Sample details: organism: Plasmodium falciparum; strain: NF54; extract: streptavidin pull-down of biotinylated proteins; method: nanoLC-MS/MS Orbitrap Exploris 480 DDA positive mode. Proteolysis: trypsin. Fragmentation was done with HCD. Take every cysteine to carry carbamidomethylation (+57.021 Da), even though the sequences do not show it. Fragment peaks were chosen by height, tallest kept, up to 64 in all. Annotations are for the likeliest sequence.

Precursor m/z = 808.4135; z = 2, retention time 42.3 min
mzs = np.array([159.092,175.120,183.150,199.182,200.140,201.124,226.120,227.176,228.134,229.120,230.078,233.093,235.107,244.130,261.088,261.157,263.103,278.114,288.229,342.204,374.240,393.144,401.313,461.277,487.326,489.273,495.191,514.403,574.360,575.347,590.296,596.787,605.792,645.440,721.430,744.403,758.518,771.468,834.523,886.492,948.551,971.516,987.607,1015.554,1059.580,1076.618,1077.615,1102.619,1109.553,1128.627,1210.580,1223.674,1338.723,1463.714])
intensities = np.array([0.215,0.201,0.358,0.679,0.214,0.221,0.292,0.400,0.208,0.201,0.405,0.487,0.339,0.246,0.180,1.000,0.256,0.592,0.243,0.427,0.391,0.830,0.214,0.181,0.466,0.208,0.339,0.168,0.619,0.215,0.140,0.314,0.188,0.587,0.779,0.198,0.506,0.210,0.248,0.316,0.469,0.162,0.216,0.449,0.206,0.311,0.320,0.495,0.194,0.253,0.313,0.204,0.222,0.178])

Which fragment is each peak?
261.157 is y2 +NK | 374.240 is y3 +I | 487.326 is y4 +L | 574.360 is y5 +S | 721.430 is y6 +F | 834.523 is y7 +I | 948.551 is y8 +N | 1076.618 is y9 +Q | 1223.674 is y10 +F | 1338.723 is y11 +D | 278.114 is b2 +YN | 393.144 is b3 +D | 244.130 is y2-NH3 | 1059.580 is y9-NH3 | 261.088 is b2-NH3 | 461.277 is int. IFSL | 1077.615 is y9 iso1

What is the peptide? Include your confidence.
YNDFQNIFSLINK
Confidence: 0.99

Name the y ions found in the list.
y2, y3, y4, y5, y6, y7, y8, y9, y10 and y11.

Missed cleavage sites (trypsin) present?
The peptide contains none.

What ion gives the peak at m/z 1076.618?
Ion y9 is the peak at m/z 1076.618: the last 9 residues (QNIFSLINK), charge 1+.

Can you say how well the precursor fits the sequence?
+5.1 ppm, based on a calculated m/z of 808.4094.